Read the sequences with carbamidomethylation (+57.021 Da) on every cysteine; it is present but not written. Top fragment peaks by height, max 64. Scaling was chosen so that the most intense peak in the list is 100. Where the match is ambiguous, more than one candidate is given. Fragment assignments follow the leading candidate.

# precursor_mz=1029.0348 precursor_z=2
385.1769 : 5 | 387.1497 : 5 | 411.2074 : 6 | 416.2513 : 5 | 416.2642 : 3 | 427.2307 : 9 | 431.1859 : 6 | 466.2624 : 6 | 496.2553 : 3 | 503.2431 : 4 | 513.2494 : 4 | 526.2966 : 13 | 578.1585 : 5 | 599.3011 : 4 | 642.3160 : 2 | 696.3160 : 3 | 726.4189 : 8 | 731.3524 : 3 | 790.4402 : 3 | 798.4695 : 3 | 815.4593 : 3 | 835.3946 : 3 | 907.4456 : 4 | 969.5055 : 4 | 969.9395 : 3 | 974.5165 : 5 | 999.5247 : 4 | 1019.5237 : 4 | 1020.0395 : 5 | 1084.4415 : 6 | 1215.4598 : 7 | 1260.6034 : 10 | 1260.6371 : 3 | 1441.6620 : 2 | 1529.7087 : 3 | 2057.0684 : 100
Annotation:
y3 +QIR	416.26
y7	790.44
y13	1260.60
b5	427.23
b6 +V	526.30
b8 +SL	726.42
b11 +ADG	969.51
precursor-H2O++	1020.04
precursor	2057.07
Possible peptides:
  AAGVQVSLADGGPGSSSSIQIR (fairly high)
Elemental formula: C85H145N27O32
Theoretical neutral mass: 2056.0549 Da
Matched intensity: 58%
Backbone bonds with an ion: 7 of 21
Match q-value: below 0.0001
Protein match: SusC/RagA family TonB-linked outer membrane protein (BKM63_11500, A0A1J7BUI5)
Position in protein: 158-179
Species: Flavobacterium johnsoniae
Measured neutral mass: 2056.055 Da
Residues whose order the peaks leave open: A1-Q5, S7-L8, D10-G11, G12-S15, S16-I19, Q20-R22

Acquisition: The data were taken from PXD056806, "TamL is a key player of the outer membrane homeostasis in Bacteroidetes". Material from Flavobacterium johnsoniae was analysed. Sample details: medium: CYE medium. Proteins were digested with trypsin. MS used: timsTOF Pro.